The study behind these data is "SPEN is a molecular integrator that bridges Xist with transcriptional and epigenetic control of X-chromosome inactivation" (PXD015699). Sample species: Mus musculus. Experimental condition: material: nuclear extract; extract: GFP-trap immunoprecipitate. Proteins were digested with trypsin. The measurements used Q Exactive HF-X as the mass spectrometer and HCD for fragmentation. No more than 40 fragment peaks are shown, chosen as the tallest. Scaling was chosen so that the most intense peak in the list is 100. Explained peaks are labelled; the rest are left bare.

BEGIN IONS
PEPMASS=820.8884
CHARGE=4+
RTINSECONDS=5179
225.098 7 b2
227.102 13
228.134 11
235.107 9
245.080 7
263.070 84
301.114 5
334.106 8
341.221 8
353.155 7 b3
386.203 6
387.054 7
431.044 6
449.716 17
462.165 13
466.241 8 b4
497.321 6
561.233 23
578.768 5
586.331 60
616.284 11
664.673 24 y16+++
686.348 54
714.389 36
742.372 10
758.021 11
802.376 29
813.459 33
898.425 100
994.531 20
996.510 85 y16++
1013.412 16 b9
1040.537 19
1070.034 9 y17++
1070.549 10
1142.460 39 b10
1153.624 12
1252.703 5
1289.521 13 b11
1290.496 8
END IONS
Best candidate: SHQLTDSEDEFPEITEEMEKEIKNVFR [0.60] or none of these [0.40]
Measured neutral mass: 3279.524 Da